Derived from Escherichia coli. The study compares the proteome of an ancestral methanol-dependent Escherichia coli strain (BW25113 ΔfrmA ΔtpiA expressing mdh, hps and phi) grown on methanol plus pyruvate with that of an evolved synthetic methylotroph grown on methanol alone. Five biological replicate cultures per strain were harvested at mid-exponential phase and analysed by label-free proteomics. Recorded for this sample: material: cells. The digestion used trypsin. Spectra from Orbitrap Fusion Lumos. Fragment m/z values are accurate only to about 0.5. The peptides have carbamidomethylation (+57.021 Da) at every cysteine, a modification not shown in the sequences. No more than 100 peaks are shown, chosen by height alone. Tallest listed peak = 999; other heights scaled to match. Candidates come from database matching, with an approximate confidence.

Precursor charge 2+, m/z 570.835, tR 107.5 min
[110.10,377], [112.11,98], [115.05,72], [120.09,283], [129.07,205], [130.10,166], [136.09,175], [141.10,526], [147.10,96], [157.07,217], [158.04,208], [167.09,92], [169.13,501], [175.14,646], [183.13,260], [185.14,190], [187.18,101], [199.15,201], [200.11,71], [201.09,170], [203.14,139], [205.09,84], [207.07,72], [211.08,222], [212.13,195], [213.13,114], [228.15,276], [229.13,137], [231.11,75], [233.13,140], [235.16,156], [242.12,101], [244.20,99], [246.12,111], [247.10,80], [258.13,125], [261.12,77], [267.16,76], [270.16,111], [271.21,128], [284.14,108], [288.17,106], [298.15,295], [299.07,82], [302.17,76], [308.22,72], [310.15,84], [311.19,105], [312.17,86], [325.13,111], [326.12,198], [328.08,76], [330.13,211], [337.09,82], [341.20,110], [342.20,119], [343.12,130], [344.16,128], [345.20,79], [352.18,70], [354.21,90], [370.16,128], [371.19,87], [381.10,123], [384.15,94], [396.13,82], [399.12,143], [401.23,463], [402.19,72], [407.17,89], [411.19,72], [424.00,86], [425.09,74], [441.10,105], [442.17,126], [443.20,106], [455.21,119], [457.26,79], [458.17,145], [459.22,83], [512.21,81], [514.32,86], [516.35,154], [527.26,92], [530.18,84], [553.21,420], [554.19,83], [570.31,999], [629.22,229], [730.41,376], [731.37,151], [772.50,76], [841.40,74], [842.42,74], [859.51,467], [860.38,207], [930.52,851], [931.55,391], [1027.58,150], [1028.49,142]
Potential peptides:
1. LPAETLDLIR (99%)
Modifications: none
Formula: C51H89N13O16
Intensity explained: 30%
Bond coverage: 9 of 9
Protein match: Isocitrate dehydrogenase [NADP] (icd, P08200)
Species: Escherichia coli
Precursor neutral mass: 1139.655 Da
Peak labels:
157.07 → y1-18
175.14 → y1
183.13 → a2
211.08 → b2
270.16 → y2-18
288.17 → y2
401.23 → y3
402.19 → y3 13C
411.19 → b4
512.21 → b5
516.35 → y4
730.41 → y6
731.37 → y6 13C
841.40 → y7-18
842.42 → y7-17
859.51 → y7
860.38 → y7 13C
930.52 → y8
931.55 → y8 13C
1027.58 → y9